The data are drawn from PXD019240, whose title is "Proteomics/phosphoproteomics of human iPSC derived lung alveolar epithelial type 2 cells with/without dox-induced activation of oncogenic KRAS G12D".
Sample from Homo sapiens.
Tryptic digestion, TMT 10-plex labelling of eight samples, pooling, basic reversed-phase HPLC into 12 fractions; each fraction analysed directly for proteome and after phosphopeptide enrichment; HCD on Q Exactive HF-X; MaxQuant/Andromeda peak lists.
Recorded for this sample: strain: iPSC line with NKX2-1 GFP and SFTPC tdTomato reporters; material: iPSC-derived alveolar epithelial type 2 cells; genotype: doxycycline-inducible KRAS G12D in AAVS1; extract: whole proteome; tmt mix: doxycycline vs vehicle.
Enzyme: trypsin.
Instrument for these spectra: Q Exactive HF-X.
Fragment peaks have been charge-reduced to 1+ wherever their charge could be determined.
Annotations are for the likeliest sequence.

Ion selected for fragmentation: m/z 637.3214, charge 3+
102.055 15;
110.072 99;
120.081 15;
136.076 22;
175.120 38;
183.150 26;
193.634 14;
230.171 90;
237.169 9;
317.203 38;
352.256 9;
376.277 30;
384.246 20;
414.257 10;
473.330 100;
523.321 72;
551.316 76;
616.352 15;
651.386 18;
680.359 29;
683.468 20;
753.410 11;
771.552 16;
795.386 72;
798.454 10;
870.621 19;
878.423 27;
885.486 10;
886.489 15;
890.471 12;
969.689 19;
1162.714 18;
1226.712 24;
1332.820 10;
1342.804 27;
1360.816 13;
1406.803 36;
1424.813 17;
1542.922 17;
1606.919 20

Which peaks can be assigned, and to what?
mz,ion
175.12,y(1)
651.39,y(5)
798.45,y(6)
885.49,y(7)
317.20,b(1)
414.26,b(2)
551.32,b(3)
680.36,b(4)
795.39,b(5)
878.42,b(6)-H2O
523.32,a(3)
102.06,E immonium
110.07,H immonium
120.08,F immonium
136.08,Y immonium
230.17,cleaved tag

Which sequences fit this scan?
(tmt)-SPHEDTESFTVYLR (99%)

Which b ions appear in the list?
b1, b2, b3, b4 and b5.

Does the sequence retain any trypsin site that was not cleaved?
No missed sites.

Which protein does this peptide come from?
Proton-coupled zinc antiporter SLC30A9, mitochondrial (SLC30A9, Q6PML9), residues 157 to 170.